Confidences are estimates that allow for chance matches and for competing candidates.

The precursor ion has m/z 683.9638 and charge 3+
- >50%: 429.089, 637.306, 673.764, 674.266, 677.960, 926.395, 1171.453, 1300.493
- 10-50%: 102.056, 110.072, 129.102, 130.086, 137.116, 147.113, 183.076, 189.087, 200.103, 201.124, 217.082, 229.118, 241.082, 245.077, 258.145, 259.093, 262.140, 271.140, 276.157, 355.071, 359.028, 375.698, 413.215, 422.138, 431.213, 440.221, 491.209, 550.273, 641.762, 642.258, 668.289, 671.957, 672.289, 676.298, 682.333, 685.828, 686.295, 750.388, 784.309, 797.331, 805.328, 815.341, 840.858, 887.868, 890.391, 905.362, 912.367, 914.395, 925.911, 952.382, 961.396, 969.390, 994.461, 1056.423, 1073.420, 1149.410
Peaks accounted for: 147.113 y1 +K | 276.157 y2 +E | 413.215 y3 +H | 550.273 y4 +H | 637.306 y5 +S | 750.388 y6 +I | 375.698 y6²⁺ | 440.221 y7²⁺ +E | 994.461 y8 +D | 241.082 b2 +[-17.0265]-QE | 784.309 b6 | 912.367 b7 +Q | 969.390 b8 +G | 1056.423 b9 +S | 1171.453 b10 +D | 1300.493 b11 +E | 887.868 b15²⁺ | 952.382 b16²⁺ +E | 129.102 y1-H2O | 130.086 y1-NH3 | 258.145 y2-H2O | 431.213 y7-H2O²⁺ | 677.960 parent-H2O³⁺ | 201.124 internal-IS | 217.082 internal-DE-CO | 245.077 internal-DE | 259.093 internal-EE | 102.056 immonium E | 110.072 immonium H
Sequence: [-17.0265]-QEEEREQGSDEISHHEK [99%]
Modified residues: cyclisation to pyroglutamate on the N-terminus | Formula: C82H124N26O36 | Error: +1.2 ppm | Explained intensity: 48% | Backbone bonds with an ion: 12 of 16 | Protein match: Caldesmon (CALD1, Q05682) | Residues: 240-256 | Organism: Homo sapiens

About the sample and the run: Source organism: Homo sapiens. Recorded for this sample: material: prostate tissue, FFPE radical prostatectomy; extract: whole cell protein extract, FASP digest; method: super-SILAC spike-in, SAX fractionation, Q Exactive. Enzyme: trypsin. Tandem mass spectra were obtained by HCD.